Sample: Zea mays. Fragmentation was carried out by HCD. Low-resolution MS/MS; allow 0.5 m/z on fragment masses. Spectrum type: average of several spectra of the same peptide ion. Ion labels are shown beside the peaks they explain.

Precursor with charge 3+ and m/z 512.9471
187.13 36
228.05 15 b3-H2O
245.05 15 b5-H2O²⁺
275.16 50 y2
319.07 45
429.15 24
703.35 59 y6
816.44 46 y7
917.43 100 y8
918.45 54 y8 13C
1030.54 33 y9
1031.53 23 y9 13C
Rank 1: STGNFLTLEDAIKK
Reliability: 90%
Formula: C68H113N17O23; Monoisotopic mass: 1535.8195 Da; Matched intensity: 79%; Bond coverage: 5 of 13; Order not fixed by the main ion series: S1-F5, E9-I12